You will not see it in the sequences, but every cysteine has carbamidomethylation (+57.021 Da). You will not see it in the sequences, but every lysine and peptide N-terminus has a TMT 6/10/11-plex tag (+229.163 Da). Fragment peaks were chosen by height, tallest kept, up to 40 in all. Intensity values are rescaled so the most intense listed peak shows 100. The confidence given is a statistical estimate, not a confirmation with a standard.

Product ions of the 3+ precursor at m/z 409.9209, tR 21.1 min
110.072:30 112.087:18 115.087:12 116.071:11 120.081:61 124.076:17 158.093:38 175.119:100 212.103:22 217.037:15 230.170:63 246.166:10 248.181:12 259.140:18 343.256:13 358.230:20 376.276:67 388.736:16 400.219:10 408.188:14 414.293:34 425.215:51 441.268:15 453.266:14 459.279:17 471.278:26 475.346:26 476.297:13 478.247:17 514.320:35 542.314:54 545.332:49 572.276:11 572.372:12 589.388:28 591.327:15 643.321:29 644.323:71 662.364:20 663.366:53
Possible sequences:
  GPSAPNVK - 99%
PTMs: only the fixed ones; Theoretical neutral mass: 1226.7389 Da; Error: +1.6 ppm; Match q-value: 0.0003; Order not fixed by the main ion series: G1-S3
Matched peaks:
- intact tag, 230.170
- y1, 376.276
- b3-H2O, 453.266
- b3, 471.278
- y2, 475.346
- a4, 514.320
- b4, 542.314
- y3, 589.388

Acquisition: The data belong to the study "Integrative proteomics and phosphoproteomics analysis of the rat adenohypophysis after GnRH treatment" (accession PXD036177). Material from Rattus norvegicus was analysed. Sample conditions: material: adenohypophysis; multiplexed conditions: negative control and GnRH (gonadorelin) treated. Proteins were cut into peptides with trypsin. Setup: Q Exactive HF, HCD.